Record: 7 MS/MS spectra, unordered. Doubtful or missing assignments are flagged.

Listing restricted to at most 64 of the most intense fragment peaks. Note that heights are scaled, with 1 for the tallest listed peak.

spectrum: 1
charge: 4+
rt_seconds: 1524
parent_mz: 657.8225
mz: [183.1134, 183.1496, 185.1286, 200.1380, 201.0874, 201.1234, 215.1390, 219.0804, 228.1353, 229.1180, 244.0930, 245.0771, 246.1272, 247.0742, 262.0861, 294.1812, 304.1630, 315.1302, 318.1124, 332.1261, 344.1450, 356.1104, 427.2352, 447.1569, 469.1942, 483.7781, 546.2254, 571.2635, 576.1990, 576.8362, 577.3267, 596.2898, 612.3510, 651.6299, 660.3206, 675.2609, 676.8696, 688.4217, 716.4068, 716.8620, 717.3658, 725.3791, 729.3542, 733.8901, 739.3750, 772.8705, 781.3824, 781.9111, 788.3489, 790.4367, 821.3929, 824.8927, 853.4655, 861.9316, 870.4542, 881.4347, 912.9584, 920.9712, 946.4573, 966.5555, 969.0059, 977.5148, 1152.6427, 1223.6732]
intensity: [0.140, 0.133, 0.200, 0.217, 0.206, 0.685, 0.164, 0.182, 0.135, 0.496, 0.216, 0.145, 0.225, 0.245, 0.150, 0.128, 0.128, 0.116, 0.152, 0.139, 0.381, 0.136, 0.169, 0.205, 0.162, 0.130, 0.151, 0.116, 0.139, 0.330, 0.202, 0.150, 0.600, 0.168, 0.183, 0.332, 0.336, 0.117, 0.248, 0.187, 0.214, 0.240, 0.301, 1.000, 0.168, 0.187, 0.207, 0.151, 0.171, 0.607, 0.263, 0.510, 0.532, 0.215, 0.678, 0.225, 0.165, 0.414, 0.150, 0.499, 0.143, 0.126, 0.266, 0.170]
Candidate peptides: {"VEDMAELTC(cam)LNEASVLHNLK(cam)ER": "leaning, 70%", "anything else": "doubtful, 30%"}
Fragment matches: 304.1630 = y2 | 716.4068 = y5 | 853.4655 = y6 | 427.2352 = y6 2+ | 966.5555 = y7 | 483.7781 = y7 2+ | 1152.6427 = y9 | 576.8362 = y9 2+ | 1223.6732 = y10 | 612.3510 = y10 2+ | 676.8696 = y11 2+ | 733.8901 = y12 2+ | 790.4367 = y13 2+ | 870.4542 = y14 2+ | 920.9712 = y15 2+ | 977.5148 = y16 2+ | 229.1180 = b2 | 344.1450 = b3 | 546.2254 = b5 | 675.2609 = b6 | 788.3489 = b7 | 725.3791 = y12-NH3 2+ | 781.9111 = y13-NH3 2+ | 861.9316 = y14-NH3 2+ | 969.0059 = y16-NH3 2+ | 201.1234 = a2 | 200.1380 = int LN-CO | 201.0874 = int AE | 215.1390 = int LT | 219.0804 = int DM-CO | 228.1353 = int LN | 244.0930 = int NE | 245.0771 = int ED | 247.0742 = int DM | 262.0861 = int TC(cam) | 315.1302 = int NEA | 318.1124 = int DMA | 332.1261 = int MAE | 447.1569 = int EDMA

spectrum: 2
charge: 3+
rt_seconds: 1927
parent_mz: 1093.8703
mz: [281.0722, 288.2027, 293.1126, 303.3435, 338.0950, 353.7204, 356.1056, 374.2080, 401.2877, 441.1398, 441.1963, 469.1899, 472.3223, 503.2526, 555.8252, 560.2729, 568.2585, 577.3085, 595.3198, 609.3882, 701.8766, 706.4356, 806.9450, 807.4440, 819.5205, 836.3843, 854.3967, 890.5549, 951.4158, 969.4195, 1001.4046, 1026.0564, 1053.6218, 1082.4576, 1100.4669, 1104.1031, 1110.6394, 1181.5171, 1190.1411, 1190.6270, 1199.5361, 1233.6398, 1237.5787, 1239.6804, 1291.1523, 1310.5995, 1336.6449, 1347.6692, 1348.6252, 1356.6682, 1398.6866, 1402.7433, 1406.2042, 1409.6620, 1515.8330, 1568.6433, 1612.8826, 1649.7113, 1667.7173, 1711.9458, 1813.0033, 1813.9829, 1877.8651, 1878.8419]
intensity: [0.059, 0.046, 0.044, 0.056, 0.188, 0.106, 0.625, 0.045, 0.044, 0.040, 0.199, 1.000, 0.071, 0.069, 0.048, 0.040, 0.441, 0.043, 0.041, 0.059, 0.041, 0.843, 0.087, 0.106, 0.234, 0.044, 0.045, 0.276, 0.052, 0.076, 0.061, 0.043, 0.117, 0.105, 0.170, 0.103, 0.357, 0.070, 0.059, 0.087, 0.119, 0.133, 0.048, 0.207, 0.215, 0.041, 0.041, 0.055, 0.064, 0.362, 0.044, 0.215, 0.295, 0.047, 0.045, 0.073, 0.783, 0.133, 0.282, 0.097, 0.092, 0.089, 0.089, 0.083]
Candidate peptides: {"TT(ph)GIVM(ox)DSGDGVTHTVPIYEGYALPHAILR": "tentative, 50%", "T(ph)TGIVM(ox)DSGDGVTHTVPIYEGYALPHAILR": "doubtful, 35%", "anything else": "doubtful, 15%"}
Fragment matches for the first candidate: 288.2027 = y2 | 401.2877 = y3 | 472.3223 = y4 | 609.3882 = y5 | 706.4356 = y6 | 353.7204 = y6 2+ | 819.5205 = y7 | 890.5549 = y8 | 1053.6218 = y9 | 1110.6394 = y10 | 555.8252 = y10 2+ | 1239.6804 = y11 | 1402.7433 = y12 | 701.8766 = y12 2+ | 1515.8330 = y13 | 1612.8826 = y14 | 806.9450 = y14 2+ | 1711.9458 = y15 | 1813.0033 = y16 | 1026.0564 = y18 2+ | 1104.1031 = y20 2+ | 1190.1411 = y22 2+ | 1233.6398 = y23 2+ | 1291.1523 = y24 2+ | 1568.6433 = b15 | 1667.7173 = b16 | 293.1126 = int YE | 374.2080 = int PIY | 503.2526 = int PIYE | 560.2729 = int PIYEG | 807.4440 = y14 2+ isotope

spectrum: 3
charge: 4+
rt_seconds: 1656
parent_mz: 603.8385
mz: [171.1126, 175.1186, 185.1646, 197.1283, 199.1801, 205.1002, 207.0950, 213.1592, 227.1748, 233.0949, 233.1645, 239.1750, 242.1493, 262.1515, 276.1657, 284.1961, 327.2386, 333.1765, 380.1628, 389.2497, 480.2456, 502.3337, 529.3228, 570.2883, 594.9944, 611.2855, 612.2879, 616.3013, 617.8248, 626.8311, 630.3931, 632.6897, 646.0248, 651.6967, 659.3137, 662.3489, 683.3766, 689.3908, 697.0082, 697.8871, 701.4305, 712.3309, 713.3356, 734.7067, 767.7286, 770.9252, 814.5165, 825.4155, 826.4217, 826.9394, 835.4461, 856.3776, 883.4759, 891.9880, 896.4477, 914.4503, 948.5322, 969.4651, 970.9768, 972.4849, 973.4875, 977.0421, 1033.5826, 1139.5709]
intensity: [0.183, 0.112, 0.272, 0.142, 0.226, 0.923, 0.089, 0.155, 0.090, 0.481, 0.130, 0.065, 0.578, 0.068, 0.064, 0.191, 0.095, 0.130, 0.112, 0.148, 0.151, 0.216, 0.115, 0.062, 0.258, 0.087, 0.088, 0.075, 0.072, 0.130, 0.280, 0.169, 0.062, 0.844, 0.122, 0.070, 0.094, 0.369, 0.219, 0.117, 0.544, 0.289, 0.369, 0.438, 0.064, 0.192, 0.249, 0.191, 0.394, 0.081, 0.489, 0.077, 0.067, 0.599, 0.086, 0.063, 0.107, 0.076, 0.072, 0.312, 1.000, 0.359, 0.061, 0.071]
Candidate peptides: {"AGLLGLLEEM(cam)RDDKLAQLITR": "doubtful, 10%", "AGLLGLLEEMRDDK(cam)LAQLITR": "doubtful, 5%", "AGLLGLLE(cam)EMRDDKLAQLITR": "doubtful, 5%", "AGLLGLLEE(cam)MRDDKLAQLITR": "doubtful, 5%", "anything else": "leaning, 75%"}
Fragment matches for the first candidate: 175.1186 = y1 | 276.1657 = y2 | 389.2497 = y3 | 502.3337 = y4 | 630.3931 = y5 | 701.4305 = y6 | 814.5165 = y7 | 529.3228 = y9 2+ | 242.1493 = b3 | 594.9944 = b16 3+ | 284.1961 = int GLL

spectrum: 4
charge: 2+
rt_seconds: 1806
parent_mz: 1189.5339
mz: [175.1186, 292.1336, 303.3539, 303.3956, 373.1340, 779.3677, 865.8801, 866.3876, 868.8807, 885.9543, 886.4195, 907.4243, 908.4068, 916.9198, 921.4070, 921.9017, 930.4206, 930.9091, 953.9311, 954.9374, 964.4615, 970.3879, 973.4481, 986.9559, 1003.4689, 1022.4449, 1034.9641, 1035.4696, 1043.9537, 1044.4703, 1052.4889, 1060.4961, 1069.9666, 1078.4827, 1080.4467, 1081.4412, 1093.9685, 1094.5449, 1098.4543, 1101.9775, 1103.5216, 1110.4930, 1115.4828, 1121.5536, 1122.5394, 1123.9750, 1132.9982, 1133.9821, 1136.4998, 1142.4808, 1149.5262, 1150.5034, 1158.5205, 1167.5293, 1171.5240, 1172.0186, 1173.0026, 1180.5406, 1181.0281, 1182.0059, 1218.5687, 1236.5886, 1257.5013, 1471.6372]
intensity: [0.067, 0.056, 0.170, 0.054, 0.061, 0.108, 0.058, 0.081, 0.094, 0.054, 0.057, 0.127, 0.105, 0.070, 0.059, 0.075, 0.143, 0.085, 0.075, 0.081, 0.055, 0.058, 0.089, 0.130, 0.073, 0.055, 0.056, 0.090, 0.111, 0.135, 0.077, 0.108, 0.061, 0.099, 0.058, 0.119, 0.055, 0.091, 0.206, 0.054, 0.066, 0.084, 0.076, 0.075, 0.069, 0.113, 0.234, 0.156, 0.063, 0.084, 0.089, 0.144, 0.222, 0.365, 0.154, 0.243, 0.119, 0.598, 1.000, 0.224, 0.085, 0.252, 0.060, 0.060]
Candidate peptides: {"EENVGLHQTLDQTLNELNC(cam)I with a calcium ion in place of two protons (+37.947 Da); the site is not settled": "fairly confident, 90%"}
Source protein: Tropomyosin alpha-4 chain (TPM4, P67936) | Species: Homo sapiens
Fragment matches: 292.1336 = y2 | 1142.4808 = y9 | 1257.5013 = y10 | 1471.6372 = y12 | 868.8807 = y14 2+ | 953.9311 = y16 2+ | 1003.4689 = y17 2+ | 1060.4961 = y18 2+ | 373.1340 = b3 | 779.3677 = b7 | 907.4243 = b8 | 1121.5536 = b10 | 1236.5886 = b11 | 986.9559 = b17 2+ | 1043.9537 = b18 2+ | 1123.9750 = b19 2+ | 916.9198 = y15-NH3 2+ | 1218.5687 = b11-H2O | 921.4070 = b16-H2O 2+ | 921.9017 = b16-NH3 2+ | 1034.9641 = b18-H2O 2+ | 1035.4696 = b18-NH3 2+ | 1115.4828 = b19-NH3 2+ | 1180.5406 = parent-H2O 2+ | 1181.0281 = parent-NH3 2+

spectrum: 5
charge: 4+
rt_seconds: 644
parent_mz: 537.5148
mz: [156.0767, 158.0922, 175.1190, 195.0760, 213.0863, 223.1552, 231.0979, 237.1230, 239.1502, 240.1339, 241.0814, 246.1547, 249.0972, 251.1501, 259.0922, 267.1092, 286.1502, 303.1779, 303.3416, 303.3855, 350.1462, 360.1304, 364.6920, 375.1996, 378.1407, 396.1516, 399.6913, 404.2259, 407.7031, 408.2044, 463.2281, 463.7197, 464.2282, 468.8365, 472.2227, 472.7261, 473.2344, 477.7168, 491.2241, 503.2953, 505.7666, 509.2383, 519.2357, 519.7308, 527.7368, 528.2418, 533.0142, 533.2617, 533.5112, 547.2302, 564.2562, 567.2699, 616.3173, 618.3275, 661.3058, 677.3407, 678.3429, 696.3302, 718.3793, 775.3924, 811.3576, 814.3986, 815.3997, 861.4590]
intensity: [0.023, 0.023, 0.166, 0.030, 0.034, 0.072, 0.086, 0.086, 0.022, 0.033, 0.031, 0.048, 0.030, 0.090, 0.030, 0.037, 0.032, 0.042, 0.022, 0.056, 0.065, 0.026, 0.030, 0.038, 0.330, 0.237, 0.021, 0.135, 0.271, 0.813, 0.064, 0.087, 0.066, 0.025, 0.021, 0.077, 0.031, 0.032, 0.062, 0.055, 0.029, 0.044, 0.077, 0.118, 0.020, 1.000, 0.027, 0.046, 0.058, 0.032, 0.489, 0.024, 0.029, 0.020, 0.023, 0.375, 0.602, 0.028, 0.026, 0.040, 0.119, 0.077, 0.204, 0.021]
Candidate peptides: {"QKC(cam)EETHAELEASQKEAR picked at isotope +3": "leaning, 70%", "anything else": "doubtful, 30%"}
Fragment matches: 175.1190 = y1 | 246.1547 = y2 | 375.1996 = y3 | 503.2953 = y4 | 718.3793 = y6 | 240.1339 = y6 3+ | 616.3173 = y11 2+ | 158.0922 = y1-NH3 | 239.1502 = b2-H2O

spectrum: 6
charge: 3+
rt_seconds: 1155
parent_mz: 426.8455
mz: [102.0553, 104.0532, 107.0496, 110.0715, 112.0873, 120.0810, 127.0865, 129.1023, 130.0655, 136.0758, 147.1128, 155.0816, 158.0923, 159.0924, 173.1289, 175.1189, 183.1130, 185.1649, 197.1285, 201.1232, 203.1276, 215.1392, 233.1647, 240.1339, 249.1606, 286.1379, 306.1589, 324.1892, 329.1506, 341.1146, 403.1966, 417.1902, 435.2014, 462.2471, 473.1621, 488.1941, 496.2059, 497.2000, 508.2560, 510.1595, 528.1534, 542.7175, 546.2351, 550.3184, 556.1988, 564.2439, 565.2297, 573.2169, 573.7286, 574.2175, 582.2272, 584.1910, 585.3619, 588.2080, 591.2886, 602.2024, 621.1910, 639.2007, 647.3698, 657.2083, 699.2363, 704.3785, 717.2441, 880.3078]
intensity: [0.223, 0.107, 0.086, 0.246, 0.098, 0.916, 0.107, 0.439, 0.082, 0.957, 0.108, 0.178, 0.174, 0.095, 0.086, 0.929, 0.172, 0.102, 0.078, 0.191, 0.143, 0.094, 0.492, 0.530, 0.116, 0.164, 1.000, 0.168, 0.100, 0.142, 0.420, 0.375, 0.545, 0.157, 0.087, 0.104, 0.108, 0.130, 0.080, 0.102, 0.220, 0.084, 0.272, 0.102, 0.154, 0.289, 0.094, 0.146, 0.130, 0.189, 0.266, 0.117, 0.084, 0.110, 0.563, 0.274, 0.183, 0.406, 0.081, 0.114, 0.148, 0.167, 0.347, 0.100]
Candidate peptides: {"LGDLYEEEMR plus an aluminium ion in place of three protons (+23.958 Da), site not determined": "fairly confident, 90%"}
Source protein: Vimentin (VIM, P08670) | Species: Homo sapiens
Fragment matches: 175.1189 = y1 | 306.1589 = y2 | 435.2014 = y3 | 564.2439 = y4 | 717.2441 = y5 | 880.3078 = y6 | 497.2000 = y7 2+ | 286.1379 = b3 | 158.0923 = y1-NH3 | 417.1902 = y3-H2O | 546.2351 = y4-H2O | 699.2363 = y5-H2O | 488.1941 = y7-H2O 2+ | 574.2175 = y9-H2O 2+ | 102.0553 = imm(E) | 104.0532 = imm(M) | 112.0873 = imm(R-NH3) | 136.0758 = imm(Y)

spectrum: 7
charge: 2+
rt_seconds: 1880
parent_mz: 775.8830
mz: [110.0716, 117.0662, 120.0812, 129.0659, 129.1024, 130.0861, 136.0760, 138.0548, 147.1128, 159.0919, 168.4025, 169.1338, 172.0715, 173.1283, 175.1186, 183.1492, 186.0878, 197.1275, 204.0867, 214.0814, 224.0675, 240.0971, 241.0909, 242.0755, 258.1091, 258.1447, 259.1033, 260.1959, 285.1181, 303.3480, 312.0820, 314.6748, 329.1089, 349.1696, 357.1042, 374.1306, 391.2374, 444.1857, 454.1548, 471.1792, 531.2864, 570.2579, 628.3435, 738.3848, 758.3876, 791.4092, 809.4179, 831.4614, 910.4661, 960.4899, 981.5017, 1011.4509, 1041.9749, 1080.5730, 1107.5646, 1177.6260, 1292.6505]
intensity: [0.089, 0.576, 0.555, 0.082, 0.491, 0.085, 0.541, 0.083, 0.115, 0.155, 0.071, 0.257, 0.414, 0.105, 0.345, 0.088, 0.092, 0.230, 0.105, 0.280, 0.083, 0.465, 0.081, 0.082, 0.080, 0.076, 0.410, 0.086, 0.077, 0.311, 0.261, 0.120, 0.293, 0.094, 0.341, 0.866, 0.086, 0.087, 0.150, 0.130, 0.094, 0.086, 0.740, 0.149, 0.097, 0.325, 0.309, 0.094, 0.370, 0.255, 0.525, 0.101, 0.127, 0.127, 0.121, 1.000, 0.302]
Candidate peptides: {"(cam)-SNDPVATAFAEMLK": "tentative, 60%", "anything else": "tentative, 40%"}
Fragment matches: 147.1128 = y1 | 260.1959 = y2 | 391.2374 = y3 | 738.3848 = y6 | 809.4179 = y7 | 910.4661 = y8 | 981.5017 = y9 | 1080.5730 = y10 | 1177.6260 = y11 | 1292.6505 = y12 | 259.1033 = b2 | 374.1306 = b3 | 471.1792 = b4 | 570.2579 = b5 | 129.1024 = y1-H2O | 130.0861 = y1-NH3 | 791.4092 = y7-H2O | 241.0909 = b2-H2O | 242.0755 = b2-NH3 | 357.1042 = b3-NH3 | 454.1548 = b4-NH3 | 117.0662 = a1 | 169.1338 = int PV-CO | 197.1275 = int PV | 120.0812 = imm(F)

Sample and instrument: This one is from Homo sapiens. Sample conditions: material: cell-derived xenograft tumor; extract: HA-agarose immunoprecipitate, tryptic digest. Peptides were produced with trypsin as the protease. Fragmentation was carried out by HCD, with Q Exactive HF as the instrument.